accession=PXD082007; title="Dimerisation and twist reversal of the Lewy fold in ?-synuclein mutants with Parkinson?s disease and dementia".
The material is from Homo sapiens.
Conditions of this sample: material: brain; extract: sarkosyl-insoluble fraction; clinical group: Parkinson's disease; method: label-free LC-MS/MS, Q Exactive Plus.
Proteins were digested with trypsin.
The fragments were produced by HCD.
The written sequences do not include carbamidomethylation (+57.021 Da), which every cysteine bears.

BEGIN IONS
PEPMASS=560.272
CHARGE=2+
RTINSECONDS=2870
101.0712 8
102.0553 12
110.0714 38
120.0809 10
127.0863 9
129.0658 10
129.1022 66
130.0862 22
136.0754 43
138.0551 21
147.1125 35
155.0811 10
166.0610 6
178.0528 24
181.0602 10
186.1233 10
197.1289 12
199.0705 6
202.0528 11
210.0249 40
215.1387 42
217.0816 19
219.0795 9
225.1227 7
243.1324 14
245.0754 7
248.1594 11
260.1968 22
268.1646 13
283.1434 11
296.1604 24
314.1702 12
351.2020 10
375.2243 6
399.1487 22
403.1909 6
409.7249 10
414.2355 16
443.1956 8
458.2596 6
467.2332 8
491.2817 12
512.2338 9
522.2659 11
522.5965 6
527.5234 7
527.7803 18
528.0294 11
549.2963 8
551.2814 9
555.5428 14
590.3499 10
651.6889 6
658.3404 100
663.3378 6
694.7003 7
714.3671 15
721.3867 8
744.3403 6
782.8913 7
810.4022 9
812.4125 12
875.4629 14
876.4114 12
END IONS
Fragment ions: 147.1125 [y1 +K], 491.2817 [y5], 590.3499 [y6 +V], 721.3867 [y7 +M], 409.7249 [y8^2+ +P], 875.4629 [y9 +G], 245.0754 [b2 +DE], 399.1487 [b4 +GP], 129.1022 [y1-18], 130.0862 [y1-17], 217.0816 [a2], 102.0553 [immonium E]
Best candidate: DEGPMVSASVK (95%)
Mods: none | Elemental formula: C46H78N12O18S | Calculated mass: 1118.5278 Da | Intensity explained: 24% | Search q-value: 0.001 | Protein: Microtubule-associated protein 6 (MAP6, Q96JE9) | Order not shown by the fragments: D1-E2, S7-V10